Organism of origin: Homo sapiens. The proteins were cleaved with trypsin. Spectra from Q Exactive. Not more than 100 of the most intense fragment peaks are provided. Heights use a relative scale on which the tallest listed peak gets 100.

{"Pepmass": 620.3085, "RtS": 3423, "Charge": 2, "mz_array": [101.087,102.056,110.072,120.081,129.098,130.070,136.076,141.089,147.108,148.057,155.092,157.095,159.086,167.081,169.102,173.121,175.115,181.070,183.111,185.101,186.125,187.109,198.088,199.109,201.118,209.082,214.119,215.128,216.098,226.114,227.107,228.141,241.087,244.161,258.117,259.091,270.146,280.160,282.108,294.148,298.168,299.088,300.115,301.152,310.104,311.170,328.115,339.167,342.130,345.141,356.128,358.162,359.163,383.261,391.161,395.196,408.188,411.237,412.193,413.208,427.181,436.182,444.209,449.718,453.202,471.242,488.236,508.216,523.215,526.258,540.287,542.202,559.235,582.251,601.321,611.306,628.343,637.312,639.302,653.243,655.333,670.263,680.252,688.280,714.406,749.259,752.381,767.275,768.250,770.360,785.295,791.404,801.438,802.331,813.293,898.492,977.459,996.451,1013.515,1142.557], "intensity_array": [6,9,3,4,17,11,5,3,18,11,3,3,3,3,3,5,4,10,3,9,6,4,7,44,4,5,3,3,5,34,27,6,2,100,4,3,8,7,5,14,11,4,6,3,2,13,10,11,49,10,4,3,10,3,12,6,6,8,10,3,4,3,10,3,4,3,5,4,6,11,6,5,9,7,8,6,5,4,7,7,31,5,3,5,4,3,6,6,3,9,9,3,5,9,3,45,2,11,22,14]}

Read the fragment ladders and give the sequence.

The precursor is at m/z 620.3085, its charge is 2+, and its neutral mass is 1238.602 Da.

y ions, from the C-terminus, starting at water plus a proton (19.018):
y? 488.236: +469.218 = a gap, not read here
y? 601.321: +113.085 = L/I
y? 714.406: +113.085 = L/I
y? 801.438: +87.032 = S
y? 898.492: +97.054 = P
y? 1013.515: +115.023 = D
y? 1142.557: +129.042 = E
From the final y ion to the full peptide (MH+): 97.05 = P

b ions: N-terminus first, starting mass one proton (1.007):
b? 342.130: +341.123 = a gap, not read here
b? 639.302: +297.172 = a gap, not read here
b? 752.381: +113.079 = L/I
b? 996.451: +244.070 = a gap (could be D + E, or M(+15.99) + P, in either order)
Remaining mass between the last b ion and MH+ - H2O: 225.15 = a gap (could be K + P, in either order)

Reading, N- to C-terminus: PEDPSLL[244.070][225.15] (unresolved stretches are given as masses). L is written for L/I.

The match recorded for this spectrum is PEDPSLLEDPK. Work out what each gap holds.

ED weighs 244.070, for the gap of 244.070.
PK weighs 225.148, for the gap of 225.15.
The whole peptide comes to 1238.603 Da, against 1238.602 measured.

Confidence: 0.99
Fragment annotation: 488.236 y4, 601.321 y5, 714.406 y6, 801.438 y7, 898.492 y8, 1013.515 y9, 1142.557 y10, 342.130 b3, 639.302 b6, 752.381 b7, 996.451 b9, 199.109 a2, 611.306 precursor-18(2+), 358.162 internal LED, 471.242 internal LLED, 655.333 internal PSLLED, 102.056 E immonium